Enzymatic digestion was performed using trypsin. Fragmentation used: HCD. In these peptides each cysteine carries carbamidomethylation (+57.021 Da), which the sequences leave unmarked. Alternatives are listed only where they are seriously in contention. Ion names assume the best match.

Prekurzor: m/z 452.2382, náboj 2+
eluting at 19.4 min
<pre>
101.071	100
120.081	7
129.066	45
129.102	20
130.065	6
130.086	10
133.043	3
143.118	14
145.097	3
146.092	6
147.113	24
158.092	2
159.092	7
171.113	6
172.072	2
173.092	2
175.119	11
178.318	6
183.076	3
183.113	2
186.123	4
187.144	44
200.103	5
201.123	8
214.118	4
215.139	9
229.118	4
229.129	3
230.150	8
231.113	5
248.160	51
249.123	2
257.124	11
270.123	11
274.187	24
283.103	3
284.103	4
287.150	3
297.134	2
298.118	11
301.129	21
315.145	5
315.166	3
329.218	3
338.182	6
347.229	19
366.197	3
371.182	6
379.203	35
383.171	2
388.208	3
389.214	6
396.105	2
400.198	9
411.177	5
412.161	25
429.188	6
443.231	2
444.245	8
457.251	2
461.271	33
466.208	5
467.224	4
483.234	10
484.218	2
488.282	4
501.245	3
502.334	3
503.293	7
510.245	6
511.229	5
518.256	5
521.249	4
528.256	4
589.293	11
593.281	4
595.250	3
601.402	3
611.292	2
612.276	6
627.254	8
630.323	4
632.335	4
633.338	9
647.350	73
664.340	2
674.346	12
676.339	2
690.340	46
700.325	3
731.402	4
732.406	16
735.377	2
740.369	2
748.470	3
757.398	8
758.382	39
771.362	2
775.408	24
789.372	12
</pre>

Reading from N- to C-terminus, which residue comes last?
Residue: lysine (K).

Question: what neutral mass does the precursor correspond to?
That works out to 902.462 Da: (m/z − 1.00728) × 2.

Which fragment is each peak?
101.071,a2
647.350,y5
248.160,y2
129.066,b2
758.382,y6-NH3
379.203,y6-H2O²⁺
461.271,y4
775.408,y6
147.113,y1
301.129,WN internal
129.102,y1-H2O
347.229,y3
257.124,b3
130.086,y1-NH3
400.198,WNV internal
230.150,y2-H2O
444.245,y4-NH3
201.123,VT internal
757.398,y6-H2O
159.092,W immonium
429.188,QWN internal
200.103,AQ internal
315.145,QW internal
186.123,NV-CO internal
214.118,NV internal
630.323,y5-NH3
528.256,QWNV internal
287.150,QW-CO internal
501.245,WNVT internal
388.208,y6²⁺
315.166,NVT internal
329.218,y3-H2O
229.129,a3
443.231,prec-H2O²⁺
183.113,VT-H2O internal

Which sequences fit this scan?
GAQWNVTK
Certainty: 0.99
Probable co-eluting peptide: TLTAEDVR/2 at m/z 452.74, with y1 175.119, b2 215.139, y2 274.187, y3 389.214, y4 518.256, y5 589.293, y6 690.340